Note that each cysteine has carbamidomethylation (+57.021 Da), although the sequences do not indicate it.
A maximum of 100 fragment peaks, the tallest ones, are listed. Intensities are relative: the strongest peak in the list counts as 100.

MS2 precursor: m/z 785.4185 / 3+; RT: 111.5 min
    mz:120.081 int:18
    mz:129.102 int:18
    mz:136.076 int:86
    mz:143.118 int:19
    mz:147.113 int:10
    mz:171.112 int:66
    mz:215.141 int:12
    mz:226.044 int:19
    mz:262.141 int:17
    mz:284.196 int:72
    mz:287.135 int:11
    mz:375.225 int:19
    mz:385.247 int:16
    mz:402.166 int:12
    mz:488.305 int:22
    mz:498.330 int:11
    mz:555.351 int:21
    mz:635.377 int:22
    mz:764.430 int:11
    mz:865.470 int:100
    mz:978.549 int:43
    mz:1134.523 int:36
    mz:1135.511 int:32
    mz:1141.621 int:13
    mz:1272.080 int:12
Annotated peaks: y1 = 147.113; y2 = 262.141; y3 = 375.225; y4 = 488.305; y5 = 635.377; y6 = 764.430; y7 = 865.470; y8 = 978.549; y9 = 1141.621; b2 = 171.112; b3 = 284.196; b5 = 498.330; b6 = 555.351; y1-H2O = 129.102; a2 = 143.118; internal IT = 215.141; internal TGQ = 287.135; internal LITG = 385.247; internal TGQD = 402.166; imm(F) = 120.081; imm(Y) = 136.076
Candidate: VALITGITGQDGSYLTEFLLDK
P(correct): 99%
Runners-up: none in contention
PTMs: none | Formula: C107H172N24O35 | Theoretical neutral mass: 2353.2417 Da | Precursor mass error: -3.4 ppm | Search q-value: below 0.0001 | Organism: Solanum lycopersicum

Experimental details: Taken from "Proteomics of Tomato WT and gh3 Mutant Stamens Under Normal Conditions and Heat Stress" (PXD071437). The sample originates from Solanum lycopersicum. Sample conditions: strain: Micro-Tom; material: stamens from 10 mm floral buds. Digestion enzyme: trypsin. Which instrument? Q Exactive.